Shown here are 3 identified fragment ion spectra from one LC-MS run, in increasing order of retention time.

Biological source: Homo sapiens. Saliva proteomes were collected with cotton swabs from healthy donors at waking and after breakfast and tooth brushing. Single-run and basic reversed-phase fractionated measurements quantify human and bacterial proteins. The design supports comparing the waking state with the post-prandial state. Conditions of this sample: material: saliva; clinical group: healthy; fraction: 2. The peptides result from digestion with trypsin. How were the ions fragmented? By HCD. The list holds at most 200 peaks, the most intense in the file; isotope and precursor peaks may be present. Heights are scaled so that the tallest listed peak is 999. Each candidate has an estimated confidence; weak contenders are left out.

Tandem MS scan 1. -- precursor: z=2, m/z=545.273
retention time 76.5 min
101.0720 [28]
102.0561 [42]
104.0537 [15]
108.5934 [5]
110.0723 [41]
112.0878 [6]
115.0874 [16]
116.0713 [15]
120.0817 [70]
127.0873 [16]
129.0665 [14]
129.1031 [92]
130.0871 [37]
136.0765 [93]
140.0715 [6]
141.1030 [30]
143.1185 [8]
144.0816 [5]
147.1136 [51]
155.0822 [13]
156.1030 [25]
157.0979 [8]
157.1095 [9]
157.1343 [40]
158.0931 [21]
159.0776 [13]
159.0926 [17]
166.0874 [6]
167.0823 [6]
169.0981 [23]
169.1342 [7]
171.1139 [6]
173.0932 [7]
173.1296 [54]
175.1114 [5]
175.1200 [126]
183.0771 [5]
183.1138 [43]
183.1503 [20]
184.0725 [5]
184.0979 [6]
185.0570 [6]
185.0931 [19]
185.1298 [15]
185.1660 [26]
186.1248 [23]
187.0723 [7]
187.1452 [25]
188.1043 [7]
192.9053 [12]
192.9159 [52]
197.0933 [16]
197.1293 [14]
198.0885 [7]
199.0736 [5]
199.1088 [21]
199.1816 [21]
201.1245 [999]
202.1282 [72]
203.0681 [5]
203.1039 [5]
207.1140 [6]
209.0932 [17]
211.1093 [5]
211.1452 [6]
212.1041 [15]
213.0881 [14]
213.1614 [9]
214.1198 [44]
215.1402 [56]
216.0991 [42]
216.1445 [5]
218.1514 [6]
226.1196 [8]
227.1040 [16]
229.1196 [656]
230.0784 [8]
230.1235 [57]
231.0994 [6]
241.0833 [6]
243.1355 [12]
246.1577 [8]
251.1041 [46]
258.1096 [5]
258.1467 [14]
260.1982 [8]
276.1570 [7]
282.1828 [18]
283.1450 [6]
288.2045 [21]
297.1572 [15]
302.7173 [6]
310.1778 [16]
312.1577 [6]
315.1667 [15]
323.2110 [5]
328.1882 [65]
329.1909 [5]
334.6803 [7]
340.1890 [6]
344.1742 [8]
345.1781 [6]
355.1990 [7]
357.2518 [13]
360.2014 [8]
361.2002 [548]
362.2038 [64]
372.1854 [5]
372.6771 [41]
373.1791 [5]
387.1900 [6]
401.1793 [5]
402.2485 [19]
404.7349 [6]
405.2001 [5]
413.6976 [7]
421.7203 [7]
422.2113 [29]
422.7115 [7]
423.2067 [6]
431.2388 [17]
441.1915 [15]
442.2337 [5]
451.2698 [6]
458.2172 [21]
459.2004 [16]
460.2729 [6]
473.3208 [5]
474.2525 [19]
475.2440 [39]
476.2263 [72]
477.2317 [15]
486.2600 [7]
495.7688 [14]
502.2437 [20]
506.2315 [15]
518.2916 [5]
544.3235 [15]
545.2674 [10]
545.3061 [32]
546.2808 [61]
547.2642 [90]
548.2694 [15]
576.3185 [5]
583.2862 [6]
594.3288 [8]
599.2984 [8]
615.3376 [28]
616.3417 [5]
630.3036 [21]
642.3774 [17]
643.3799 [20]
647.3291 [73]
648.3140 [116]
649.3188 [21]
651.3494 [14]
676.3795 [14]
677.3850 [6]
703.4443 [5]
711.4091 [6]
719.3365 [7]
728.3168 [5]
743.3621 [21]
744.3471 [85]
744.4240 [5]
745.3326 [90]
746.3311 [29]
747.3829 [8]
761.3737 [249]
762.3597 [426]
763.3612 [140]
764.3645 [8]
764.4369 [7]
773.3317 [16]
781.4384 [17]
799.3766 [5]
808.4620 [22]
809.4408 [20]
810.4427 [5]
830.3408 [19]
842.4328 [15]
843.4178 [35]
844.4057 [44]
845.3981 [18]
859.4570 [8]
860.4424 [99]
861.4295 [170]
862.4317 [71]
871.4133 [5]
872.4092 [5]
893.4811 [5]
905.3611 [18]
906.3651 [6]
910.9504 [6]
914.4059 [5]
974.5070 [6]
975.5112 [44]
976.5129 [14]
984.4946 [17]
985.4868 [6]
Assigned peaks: 112.0878 = immonium R-17, 155.0822 = internal TA-18, 157.1095 = y1-18, 158.0931 = y1-17, 159.0776 = internal AN[Deamidated]-28, 159.0926 = immonium W, 173.0932 = internal TA, 175.1200 = y1, 185.1660 = internal LV-28, 186.1248 = internal VN-28, 187.0723 = internal AN[Deamidated], 188.1043 = internal NT-28, 198.0885 = internal NT-18, 201.1245 = a2, 202.1282 = a2 isotope, 211.1093 = b2-18, 213.1614 = internal LV, 214.1198 = internal VN, 216.0991 = internal NT, 229.1196 = b2, 230.1235 = b2 isotope, 297.1572 = internal VNT-18, 310.1778 = b3-18, 315.1667 = internal VNT, 328.1882 = b3, 329.1909 = b3 isotope, 344.1742 = y2-17, 361.2002 = y2, 362.2038 = y2 isotope, 372.6771 = y6-18^2+, 373.1791 = y6-18^2+ isotope, 422.2113 = y7-18^2+, 422.7115 = y7-18^2+ isotope, 442.2337 = b4, 458.2172 = y3-18, 459.2004 = y3-17, 476.2263 = y3, 477.2317 = y3 isotope, 547.2642 = y4, 548.2694 = y4 isotope, 630.3036 = y5-18, 648.3140 = y5, 649.3188 = y5 isotope, 744.3471 = y6-18, 745.3326 = y6-17, 746.3311 = y6-17 isotope, 762.3597 = y6, 763.3612 = y6 isotope, 764.3645 = y6 2nd isotope, 843.4178 = y7-18, 844.4057 = y7-17, 861.4295 = y7, 862.4317 = y7 isotope, 974.5070 = y8
Plausible peptides:
  DLVNTAN[Deamidated]WR, probability 99%

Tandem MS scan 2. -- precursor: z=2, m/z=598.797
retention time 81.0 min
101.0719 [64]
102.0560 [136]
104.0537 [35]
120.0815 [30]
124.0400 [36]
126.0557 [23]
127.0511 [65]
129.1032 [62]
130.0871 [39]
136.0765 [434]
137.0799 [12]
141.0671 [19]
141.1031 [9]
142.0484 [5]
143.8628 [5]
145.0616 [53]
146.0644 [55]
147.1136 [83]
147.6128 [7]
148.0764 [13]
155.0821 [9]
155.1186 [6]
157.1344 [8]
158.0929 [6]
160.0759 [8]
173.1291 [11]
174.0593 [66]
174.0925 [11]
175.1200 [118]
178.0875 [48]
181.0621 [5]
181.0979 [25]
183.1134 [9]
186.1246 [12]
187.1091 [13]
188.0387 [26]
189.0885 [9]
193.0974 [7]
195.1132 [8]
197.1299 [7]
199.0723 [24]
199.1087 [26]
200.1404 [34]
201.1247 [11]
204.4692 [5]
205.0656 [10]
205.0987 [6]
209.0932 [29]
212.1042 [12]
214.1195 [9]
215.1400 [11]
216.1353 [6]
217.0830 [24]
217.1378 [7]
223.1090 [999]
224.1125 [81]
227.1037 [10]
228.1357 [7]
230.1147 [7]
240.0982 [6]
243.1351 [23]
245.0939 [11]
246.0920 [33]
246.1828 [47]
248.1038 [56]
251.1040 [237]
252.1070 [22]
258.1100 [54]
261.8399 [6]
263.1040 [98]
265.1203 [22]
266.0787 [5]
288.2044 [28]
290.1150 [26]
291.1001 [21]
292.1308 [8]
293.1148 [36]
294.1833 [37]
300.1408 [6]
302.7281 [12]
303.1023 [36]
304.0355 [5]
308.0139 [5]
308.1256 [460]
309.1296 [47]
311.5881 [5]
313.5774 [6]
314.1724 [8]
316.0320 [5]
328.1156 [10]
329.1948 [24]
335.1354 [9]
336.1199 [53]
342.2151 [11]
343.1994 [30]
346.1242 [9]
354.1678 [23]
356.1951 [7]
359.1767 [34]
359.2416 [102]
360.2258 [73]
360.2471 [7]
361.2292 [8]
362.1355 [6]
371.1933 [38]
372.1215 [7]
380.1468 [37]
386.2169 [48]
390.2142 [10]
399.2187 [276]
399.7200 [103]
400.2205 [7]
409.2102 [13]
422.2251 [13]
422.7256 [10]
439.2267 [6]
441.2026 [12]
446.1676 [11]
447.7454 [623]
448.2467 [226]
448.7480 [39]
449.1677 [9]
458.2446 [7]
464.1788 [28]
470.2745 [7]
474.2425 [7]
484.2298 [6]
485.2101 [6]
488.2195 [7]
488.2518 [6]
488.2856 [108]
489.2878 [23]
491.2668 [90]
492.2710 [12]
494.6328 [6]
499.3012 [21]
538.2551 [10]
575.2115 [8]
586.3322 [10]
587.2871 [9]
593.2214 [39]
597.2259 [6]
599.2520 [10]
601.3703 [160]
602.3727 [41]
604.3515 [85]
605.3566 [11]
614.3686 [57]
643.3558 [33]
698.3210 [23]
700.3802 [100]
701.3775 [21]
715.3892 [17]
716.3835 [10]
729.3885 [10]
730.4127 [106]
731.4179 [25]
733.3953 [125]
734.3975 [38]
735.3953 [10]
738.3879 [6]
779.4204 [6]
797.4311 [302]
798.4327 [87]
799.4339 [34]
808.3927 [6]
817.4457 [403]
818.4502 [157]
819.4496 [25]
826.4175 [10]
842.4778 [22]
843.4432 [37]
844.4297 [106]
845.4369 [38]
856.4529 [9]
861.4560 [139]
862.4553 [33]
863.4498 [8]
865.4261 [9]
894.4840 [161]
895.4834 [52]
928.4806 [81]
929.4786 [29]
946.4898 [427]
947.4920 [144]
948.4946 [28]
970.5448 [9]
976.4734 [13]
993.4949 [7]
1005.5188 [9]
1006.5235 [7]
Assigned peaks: 102.0560 = immonium E, 136.0765 = immonium Y, 137.0799 = immonium Y isotope, 158.0929 = y1-17, 175.1200 = y1, 189.0885 = internal Q[Deamidated]S-28, 199.0723 = internal Q[Deamidated]S-18, 215.1400 = internal EL-28, 217.0830 = internal Q[Deamidated]S, 223.1090 = a2, 224.1125 = a2 isotope, 243.1351 = internal EL, 251.1040 = b2, 252.1070 = b2 isotope, 265.1203 = internal YQ[Deamidated]-28, 288.2044 = y2, 293.1148 = internal YQ[Deamidated], 314.1724 = internal LEA, 328.1156 = internal Q[Deamidated]SE-18, 342.2151 = y3-17, 346.1242 = internal Q[Deamidated]SE, 359.2416 = y3, 360.2471 = y3 isotope, 362.1355 = b3-18, 380.1468 = b3, 449.1677 = b4-18, 470.2745 = y4-18, 488.2856 = y4, 489.2878 = y4 isotope, 601.3703 = y5, 602.3727 = y5 isotope, 730.4127 = y6, 731.4179 = y6 isotope, 817.4457 = y7, 818.4502 = y7 isotope, 819.4496 = y7 2nd isotope, 928.4806 = y8-18, 929.4786 = y8-18 isotope, 946.4898 = y8, 947.4920 = y8 isotope, 948.4946 = y8 2nd isotope
Plausible peptides:
  SYQ[Deamidated]SELEALR, probability 99%

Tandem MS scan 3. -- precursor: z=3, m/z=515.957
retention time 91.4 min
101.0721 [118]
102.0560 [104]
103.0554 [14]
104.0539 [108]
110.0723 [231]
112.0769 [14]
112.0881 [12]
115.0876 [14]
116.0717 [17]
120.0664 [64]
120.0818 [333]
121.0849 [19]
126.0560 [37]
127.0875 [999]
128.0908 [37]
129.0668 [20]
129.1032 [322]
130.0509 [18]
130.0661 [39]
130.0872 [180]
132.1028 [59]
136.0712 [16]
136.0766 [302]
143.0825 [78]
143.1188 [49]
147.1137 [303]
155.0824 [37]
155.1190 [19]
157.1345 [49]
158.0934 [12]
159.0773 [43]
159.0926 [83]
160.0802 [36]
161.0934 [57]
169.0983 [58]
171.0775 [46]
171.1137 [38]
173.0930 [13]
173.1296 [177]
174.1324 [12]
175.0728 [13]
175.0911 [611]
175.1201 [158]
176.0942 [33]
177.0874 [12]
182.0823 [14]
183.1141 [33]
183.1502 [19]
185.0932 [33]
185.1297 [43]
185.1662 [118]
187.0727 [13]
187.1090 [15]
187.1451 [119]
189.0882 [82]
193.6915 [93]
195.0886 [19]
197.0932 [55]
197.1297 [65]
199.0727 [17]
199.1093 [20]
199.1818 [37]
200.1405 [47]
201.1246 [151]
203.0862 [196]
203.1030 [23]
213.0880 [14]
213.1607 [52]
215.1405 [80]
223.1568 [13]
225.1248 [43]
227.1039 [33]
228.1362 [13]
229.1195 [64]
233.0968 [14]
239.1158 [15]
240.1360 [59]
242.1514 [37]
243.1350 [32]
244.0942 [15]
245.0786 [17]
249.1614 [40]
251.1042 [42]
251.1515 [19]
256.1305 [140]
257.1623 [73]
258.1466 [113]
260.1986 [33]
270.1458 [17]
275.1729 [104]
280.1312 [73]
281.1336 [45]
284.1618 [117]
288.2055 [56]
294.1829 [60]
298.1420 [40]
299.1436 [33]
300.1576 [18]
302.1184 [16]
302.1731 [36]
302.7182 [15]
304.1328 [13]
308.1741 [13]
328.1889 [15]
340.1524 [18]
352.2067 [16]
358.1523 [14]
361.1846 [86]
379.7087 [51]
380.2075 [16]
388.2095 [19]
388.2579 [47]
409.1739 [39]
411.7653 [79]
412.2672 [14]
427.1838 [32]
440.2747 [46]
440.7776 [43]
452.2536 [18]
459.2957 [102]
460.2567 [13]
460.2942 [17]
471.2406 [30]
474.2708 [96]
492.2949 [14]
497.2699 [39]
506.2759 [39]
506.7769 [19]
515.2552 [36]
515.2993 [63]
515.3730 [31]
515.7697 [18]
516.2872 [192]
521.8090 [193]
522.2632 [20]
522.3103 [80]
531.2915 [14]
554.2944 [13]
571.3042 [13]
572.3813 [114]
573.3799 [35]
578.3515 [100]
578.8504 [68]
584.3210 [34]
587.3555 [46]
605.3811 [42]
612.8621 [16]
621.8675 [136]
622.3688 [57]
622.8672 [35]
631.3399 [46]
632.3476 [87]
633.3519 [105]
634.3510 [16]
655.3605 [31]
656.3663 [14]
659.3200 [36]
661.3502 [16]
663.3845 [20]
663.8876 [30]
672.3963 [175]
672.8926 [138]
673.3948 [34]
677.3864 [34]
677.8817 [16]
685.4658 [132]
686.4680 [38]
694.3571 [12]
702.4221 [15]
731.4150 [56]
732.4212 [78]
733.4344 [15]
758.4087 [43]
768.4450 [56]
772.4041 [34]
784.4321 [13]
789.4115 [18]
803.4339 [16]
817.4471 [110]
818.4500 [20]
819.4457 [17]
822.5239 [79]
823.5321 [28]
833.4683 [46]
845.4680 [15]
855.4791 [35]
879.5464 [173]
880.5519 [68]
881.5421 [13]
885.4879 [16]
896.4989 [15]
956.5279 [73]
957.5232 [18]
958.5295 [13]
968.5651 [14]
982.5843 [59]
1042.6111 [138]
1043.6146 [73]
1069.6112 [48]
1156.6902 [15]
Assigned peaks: 101.0721 = immonium Q, 104.0539 = immonium M, 110.0723 = immonium H, 129.1032 = y1-18, 130.0872 = y1-17, 136.0766 = immonium Y, 147.1137 = y1, 175.0911 = a2, 176.0942 = a2 isotope, 203.0862 = b2, 257.1623 = y2-18, 258.1466 = y2-17, 275.1729 = y2, 284.1618 = internal TSL-18, 302.1731 = internal TSL, 304.1328 = b3, 308.1741 = internal GHL, 358.1523 = internal YGH, 388.2579 = y3, 411.7653 = y7^2+, 412.2672 = y7^2+ isotope, 440.2747 = y8^2+, 440.7776 = y8^2+ isotope, 459.2957 = y4, 471.2406 = internal LYGH, 521.8090 = y9^2+, 522.3103 = y9^2+ isotope, 572.3813 = y5, 573.3799 = y5 isotope, 578.3515 = y10^2+, 578.8504 = y10^2+ isotope, 612.8621 = y11-18^2+, 621.8675 = y11^2+, 622.3688 = y11^2+ isotope, 622.8672 = y11^2+ 2nd isotope, 663.3845 = y12-18^2+, 663.8876 = y12-18^2+ isotope, 672.3963 = y12^2+, 672.8926 = y12^2+ isotope, 673.3948 = y12^2+ 2nd isotope, 685.4658 = y6, 686.4680 = y6 isotope, 822.5239 = y7, 823.5321 = y7 isotope, 879.5464 = y8, 880.5519 = y8 isotope, 1042.6111 = y9, 1043.6146 = y9 isotope
Plausible peptides:
  AMTSLYGHLLALQK, probability 99%